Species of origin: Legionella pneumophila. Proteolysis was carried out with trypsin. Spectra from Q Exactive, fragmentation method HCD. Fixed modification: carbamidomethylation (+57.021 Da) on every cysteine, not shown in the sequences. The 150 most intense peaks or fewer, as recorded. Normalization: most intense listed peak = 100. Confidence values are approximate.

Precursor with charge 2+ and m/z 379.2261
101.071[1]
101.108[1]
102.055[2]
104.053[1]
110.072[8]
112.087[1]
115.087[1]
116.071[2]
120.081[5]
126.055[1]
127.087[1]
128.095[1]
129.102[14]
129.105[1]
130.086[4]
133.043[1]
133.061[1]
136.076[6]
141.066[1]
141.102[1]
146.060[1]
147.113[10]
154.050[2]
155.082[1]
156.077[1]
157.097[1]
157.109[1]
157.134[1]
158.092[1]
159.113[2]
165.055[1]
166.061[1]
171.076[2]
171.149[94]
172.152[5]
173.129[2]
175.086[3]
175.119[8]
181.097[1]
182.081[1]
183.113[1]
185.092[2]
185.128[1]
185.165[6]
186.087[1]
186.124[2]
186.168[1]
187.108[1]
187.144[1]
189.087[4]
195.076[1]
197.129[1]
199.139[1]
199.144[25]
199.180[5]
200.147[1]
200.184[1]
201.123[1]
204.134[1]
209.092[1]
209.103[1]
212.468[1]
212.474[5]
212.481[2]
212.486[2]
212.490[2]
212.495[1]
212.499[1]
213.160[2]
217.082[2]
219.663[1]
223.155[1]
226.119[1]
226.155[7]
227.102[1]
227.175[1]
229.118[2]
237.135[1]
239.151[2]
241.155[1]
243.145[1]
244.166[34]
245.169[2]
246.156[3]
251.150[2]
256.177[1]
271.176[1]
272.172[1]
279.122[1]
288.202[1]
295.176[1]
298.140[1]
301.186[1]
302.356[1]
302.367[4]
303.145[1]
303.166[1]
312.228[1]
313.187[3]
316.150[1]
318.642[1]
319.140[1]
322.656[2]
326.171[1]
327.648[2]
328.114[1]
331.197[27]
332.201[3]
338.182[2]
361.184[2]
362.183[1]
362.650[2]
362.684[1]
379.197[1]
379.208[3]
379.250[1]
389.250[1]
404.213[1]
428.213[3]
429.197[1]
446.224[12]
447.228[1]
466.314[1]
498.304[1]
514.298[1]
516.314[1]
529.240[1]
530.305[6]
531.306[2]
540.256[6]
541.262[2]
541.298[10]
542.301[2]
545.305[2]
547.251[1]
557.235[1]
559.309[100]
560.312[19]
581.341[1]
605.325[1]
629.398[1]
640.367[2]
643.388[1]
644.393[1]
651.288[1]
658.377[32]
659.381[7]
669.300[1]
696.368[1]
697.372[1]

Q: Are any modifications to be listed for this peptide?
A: No, none to report.

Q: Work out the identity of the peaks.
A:
559.309: y5
171.149: a2
244.166: y2
658.377: y6
331.197: y3
199.144: b2
560.312: y5 M+1
129.102: y1-H2O
446.224: y4
541.298: y5-H2O
147.113: y1
659.381: y6 M+1
226.155: y2-H2O
185.165: VL-CO internal
172.152: a2 M+1
130.086: y1-NH3
428.213: y4-H2O
332.201: y3 M+1
313.187: y3-H2O
245.169: y2 M+1
229.118: LD internal
185.092: SP internal
213.160: VL internal
640.367: y6-H2O
542.301: y5-H2O M+1
157.097: SP-CO internal
200.147: b2 M+1
316.150: LDS internal
201.123: LD-CO internal
447.228: y4 M+1
429.197: y4-NH3
101.108: imm. K
186.168: VL-CO internal M+1
298.140: LDS-H2O internal
312.228: b3

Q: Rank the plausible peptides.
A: VVLDSPK
Estimated confidence: secure
Lower-ranked matches: none